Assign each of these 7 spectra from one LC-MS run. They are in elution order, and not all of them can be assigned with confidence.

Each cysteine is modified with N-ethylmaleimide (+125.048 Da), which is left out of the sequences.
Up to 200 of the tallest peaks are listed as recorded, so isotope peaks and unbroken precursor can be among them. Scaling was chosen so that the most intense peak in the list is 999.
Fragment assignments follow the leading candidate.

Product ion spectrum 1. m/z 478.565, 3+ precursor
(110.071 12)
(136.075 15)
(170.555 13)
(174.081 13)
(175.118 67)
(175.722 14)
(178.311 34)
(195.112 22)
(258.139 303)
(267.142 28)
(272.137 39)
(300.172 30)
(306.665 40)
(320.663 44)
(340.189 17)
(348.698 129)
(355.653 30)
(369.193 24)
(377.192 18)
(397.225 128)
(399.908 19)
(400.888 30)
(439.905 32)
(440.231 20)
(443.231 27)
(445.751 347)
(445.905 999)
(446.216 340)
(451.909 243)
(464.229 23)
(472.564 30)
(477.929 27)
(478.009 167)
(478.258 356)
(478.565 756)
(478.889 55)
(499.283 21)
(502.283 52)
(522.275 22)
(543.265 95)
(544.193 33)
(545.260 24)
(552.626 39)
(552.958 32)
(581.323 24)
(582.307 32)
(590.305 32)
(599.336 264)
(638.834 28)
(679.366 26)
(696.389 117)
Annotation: nothing assigned
Interpretation: not identified

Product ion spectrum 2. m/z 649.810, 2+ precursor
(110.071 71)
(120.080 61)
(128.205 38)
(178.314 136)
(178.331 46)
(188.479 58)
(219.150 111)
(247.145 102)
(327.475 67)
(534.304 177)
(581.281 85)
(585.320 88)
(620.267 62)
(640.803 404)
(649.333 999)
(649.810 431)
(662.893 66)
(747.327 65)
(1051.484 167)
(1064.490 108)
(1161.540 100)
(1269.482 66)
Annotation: nothing assigned
Interpretation: unassigned

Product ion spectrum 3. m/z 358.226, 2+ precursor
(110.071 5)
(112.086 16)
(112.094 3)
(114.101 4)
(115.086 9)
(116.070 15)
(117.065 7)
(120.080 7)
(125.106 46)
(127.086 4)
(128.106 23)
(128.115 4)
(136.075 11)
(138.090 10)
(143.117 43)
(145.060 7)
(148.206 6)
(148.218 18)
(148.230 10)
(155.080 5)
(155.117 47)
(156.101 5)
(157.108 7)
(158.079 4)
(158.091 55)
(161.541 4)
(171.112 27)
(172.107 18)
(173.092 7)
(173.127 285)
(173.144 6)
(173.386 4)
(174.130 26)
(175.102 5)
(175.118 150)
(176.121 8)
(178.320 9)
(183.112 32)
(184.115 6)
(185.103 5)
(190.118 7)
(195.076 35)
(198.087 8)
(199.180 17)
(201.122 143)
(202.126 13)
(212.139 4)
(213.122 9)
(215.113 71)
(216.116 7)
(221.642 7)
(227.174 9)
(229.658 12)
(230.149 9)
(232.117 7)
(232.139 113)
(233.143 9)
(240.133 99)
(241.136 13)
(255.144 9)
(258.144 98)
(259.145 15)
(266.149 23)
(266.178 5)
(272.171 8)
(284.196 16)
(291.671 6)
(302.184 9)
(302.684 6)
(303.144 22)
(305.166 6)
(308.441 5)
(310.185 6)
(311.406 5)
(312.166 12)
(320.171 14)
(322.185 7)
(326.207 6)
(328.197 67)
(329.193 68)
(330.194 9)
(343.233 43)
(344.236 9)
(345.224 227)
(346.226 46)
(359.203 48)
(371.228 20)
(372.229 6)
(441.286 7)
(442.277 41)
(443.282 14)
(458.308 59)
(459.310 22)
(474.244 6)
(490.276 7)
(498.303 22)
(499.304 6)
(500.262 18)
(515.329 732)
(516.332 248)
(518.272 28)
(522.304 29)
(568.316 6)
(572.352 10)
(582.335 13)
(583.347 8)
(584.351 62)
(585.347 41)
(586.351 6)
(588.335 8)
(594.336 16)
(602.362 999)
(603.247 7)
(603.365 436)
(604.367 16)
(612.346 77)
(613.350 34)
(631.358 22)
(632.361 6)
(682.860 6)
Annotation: y1 175.118, y2 232.139, y3 345.224, y4 458.308, y4(2+) 229.658, y5 515.329, y6 602.362, b2 201.122, b3 258.144, b4 371.228, y1-H2O 157.108, y1-NH3 158.091, y2-NH3 215.113, y3-NH3 328.197, y5-NH3 498.303, y6-H2O 584.351, b2-H2O 183.112, b3-H2O 240.133, a2 173.127, a3 230.149, a4 343.233, int(SG-CO) 117.065, int(GL-CO) 143.117, int(SG) 145.060, int(GL) 171.112, int(LI-CO) 199.180, int(LI) 227.174, int(GLI) 284.196, imm R-NH3 112.086, a2 iso1 174.130, y1 iso1 176.121, b2-H2O iso1 184.115, b2 iso1 202.126, y2-NH3 iso1 216.116, y2 iso1 233.143, b3-H2O iso1 241.136, b3 iso1 259.145, a4 iso1 344.236, y3 iso1 346.226, b4 iso1 372.229, y4 iso1 459.310, y5-NH3 iso1 499.304, y5 iso1 516.332, y6 iso1 603.365, y6 iso2 604.367
Interpretation: LSGLIGR (0.75); or LSGLLGR (0.20)

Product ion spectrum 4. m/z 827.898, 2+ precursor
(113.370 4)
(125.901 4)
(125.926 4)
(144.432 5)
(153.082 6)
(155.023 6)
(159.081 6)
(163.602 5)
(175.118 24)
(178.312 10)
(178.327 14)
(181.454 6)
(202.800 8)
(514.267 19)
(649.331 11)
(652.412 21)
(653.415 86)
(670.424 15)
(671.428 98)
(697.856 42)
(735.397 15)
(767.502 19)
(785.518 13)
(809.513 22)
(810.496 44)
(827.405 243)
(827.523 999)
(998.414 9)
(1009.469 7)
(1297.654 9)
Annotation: nothing assigned
Interpretation: none found

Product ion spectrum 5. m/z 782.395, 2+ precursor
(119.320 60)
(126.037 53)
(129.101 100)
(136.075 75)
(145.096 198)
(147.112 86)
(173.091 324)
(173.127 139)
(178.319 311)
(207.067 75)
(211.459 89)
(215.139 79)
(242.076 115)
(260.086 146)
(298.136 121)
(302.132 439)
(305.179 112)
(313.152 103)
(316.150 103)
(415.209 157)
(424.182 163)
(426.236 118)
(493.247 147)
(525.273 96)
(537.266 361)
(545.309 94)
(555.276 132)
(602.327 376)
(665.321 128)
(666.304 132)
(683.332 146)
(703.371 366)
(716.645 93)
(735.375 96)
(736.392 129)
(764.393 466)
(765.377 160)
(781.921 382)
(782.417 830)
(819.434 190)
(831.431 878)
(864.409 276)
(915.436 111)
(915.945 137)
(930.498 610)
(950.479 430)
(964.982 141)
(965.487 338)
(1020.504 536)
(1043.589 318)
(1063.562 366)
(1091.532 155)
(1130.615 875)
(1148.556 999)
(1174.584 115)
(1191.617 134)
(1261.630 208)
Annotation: y1 147.112, y3 305.179, y7 819.434, y8 950.479, y9 1063.562, y10 1191.617, b3 260.086, y1-H2O 129.101, y10-NH3 1174.584, b3-H2O 242.076, imm Y 136.075
Interpretation: DGSLQIMYTIHGTK (0.90)
Formula: C68H110N18O22S
Share of listed intensity explained: 13%
Cleavages seen: 7 of 13
Probably co-isolated: TAEIGAGVELEGMSAK (2+, m/z 781.89): b2 173.091, b3 302.132, y8 864.409, y10 1020.504, y11 1091.532, y12 1148.556

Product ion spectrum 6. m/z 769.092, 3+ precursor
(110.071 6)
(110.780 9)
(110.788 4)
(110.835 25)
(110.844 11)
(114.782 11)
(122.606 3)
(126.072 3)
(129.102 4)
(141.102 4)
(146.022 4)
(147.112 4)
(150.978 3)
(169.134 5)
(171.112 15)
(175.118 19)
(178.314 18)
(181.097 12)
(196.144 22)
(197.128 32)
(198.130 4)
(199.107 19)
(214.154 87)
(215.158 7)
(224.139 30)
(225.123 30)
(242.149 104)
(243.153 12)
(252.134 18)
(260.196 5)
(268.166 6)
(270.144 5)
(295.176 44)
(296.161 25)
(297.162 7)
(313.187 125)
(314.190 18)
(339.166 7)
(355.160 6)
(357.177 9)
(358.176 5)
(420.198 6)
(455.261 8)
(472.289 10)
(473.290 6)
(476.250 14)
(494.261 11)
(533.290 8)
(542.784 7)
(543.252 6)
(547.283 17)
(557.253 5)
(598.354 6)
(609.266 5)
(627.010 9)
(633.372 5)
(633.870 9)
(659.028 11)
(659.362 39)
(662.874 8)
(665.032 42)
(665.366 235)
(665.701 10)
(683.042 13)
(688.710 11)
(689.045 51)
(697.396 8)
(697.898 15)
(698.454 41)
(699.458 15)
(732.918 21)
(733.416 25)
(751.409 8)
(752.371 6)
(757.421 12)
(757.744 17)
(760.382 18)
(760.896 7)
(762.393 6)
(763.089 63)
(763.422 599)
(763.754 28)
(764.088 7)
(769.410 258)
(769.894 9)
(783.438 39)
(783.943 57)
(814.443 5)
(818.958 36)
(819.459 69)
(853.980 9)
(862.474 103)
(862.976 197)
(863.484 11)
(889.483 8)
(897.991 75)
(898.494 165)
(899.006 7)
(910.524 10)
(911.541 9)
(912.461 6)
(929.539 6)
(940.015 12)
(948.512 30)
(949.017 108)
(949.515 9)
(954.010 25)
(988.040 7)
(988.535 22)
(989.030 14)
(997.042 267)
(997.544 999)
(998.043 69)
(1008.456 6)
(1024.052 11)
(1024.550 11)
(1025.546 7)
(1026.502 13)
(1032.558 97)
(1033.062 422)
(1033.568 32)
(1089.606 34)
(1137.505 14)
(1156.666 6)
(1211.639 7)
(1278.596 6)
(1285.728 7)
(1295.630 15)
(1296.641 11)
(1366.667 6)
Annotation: nothing assigned
Interpretation: no confident match

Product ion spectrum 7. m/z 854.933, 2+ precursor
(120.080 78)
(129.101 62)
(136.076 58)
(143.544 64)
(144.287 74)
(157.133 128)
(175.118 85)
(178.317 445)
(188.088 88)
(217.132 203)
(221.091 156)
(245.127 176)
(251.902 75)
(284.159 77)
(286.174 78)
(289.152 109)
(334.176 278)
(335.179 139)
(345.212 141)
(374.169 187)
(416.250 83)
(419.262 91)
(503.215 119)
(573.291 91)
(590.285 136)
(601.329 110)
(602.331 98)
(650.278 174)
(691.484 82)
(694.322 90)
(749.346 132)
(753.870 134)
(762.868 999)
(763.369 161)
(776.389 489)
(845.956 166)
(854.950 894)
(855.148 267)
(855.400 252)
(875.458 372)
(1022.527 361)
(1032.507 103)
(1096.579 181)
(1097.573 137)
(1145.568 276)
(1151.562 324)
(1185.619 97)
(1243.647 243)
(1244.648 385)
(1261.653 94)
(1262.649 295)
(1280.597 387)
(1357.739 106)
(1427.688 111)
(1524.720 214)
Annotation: y1 175.118, y5 590.285, y7 776.389, y8 875.458, y9 1022.527, y10 1151.562, y11 1280.597, y12 1427.688, y13 1524.720, y13(2+) 762.868, y13-H2O(2+) 753.870, a2 157.133, int(PF-CO) 217.132, int(PF) 245.127, int(VSV) 286.174, int(FVS) 334.176, int(PFE) 374.169, int(PFEE) 503.215, int(PFEEF) 650.278, int(PFEEFV) 749.346, imm F 120.080, int(FVS) iso1 335.179, y13(2+) iso1 763.369
Interpretation: AIPFEEFVSVQEGTR (0.98)
Formula: C77H117N19O25
Share of listed intensity explained: 50%
Cleavages seen: 9 of 14
Species: Rhodotorula toruloides

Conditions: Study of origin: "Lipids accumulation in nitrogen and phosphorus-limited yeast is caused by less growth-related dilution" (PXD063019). The study covers Yarrowia lipolytica and Rhodotorula toruloides. The sample: strain: IFO0880; material: cells; method: label-free data-dependent acquisition, Orbitrap Fusion Lumos. The proteins underwent trypsin digestion. The data were collected using HCD fragmentation.